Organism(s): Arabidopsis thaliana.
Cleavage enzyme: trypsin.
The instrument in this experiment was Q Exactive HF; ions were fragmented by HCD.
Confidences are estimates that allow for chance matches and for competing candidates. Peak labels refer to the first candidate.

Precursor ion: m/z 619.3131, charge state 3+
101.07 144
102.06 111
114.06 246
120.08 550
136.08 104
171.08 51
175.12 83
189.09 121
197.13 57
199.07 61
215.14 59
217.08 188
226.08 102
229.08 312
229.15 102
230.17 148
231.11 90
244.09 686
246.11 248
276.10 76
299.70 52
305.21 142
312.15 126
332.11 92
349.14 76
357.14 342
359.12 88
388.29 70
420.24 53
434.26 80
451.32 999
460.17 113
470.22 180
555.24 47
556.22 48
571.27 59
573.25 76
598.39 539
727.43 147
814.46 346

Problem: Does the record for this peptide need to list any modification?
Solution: Yes: acetylation on the N-terminus and a TMTpro tag on K13.

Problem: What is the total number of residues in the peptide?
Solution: It contains 13 residues.

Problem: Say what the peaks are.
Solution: Imm-Q = 101.07; Imm-E = 102.06; b1 = 114.06; Imm-F = 120.08; TD-CO internal = 189.09; LT-H2O internal = 197.13; TD-H2O internal = 199.07; LT internal = 215.14; TD internal = 217.08; b2 = 229.08; DQ internal = 244.09; y2(2+) = 299.70; tag ion = 305.21; TDD internal = 332.11; b3 = 357.14; DDQ internal = 359.12; y1 = 451.32; TDDQ internal = 460.17; b4 = 470.22; b5 = 571.27; y2 = 598.39; y3 = 727.43; y4 = 814.46

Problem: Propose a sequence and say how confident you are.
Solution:
1) (+42.01)-ADQLTDDQISEFK(+304.21) (99%)

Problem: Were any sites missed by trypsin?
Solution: No missed cleavages.